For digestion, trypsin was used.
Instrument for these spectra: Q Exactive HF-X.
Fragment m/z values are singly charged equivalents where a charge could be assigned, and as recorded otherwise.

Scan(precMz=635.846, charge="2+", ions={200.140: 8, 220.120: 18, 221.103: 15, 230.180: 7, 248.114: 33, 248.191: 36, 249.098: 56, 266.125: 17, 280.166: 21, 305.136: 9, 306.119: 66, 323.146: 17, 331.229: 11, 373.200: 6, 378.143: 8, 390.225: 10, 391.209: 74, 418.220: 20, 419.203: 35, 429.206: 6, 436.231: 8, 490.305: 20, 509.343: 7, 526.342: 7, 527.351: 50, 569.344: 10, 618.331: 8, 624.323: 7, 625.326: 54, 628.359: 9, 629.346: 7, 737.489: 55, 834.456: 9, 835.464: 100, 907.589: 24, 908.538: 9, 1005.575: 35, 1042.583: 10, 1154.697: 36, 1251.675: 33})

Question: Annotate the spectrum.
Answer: y2-H2O (230.180) | b2-H2O (248.114) | y2 (248.191) | b2-NH3 (249.098) | b2 (266.125) | b3-H2O (305.136) | b3-NH3 (306.119) | b3 (323.146) | y3-H3PO4 (331.229) | PVT[Phospho] internal (378.143) | b4-H2O (418.220) | b4-NH3 (419.203) | y3 (429.206) | b4 (436.231) | y5-H3PO4 (527.351) | y5 (625.326) | b6-H2O (628.359) | b6-NH3 (629.346) | y7-H3PO4 (737.489) | y7 (835.464) | y9-H3PO4 (907.589) | y9 (1005.575)

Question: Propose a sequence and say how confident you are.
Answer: QHGIPIPVT[Phospho]PK[Label:2H(4)]
Match confidence: 99%

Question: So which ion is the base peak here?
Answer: m/z 835.464, ion y7, the last 7 residues (PIPVTPK), charge 1+.

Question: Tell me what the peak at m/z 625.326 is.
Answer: At m/z 625.326 the ion is y5, which denotes the last 5 residues (PVTPK), charge 1+.